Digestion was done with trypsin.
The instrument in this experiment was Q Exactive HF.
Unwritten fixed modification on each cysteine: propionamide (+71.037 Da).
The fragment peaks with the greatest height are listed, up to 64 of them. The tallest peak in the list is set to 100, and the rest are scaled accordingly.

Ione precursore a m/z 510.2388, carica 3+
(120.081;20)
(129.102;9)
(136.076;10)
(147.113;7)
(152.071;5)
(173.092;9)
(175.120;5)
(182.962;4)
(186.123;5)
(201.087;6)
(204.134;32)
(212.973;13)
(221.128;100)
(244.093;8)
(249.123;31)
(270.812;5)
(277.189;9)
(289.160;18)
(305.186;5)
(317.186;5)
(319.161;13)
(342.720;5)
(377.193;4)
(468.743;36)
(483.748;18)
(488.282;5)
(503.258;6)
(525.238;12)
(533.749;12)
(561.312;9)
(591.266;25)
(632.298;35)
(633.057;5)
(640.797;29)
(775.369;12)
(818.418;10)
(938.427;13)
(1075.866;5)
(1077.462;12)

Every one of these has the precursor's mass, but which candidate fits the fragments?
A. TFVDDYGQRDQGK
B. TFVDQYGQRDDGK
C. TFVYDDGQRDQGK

It is B, TFVDQYGQRDDGK.

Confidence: secure, 99%
What each peak is: 221.128 a2 | 204.134 y2 | 249.123 b2 | 640.797 y11(2+) | 120.081 F immonium | 319.161 y3 | 938.427 y8 | 525.238 y9-NH3(2+) | 775.369 y7 | 533.749 y9(2+) | 136.076 Y immonium | 129.102 y1-H2O | 244.093 int(DQ) | 147.113 y1 | 186.123 y2-H2O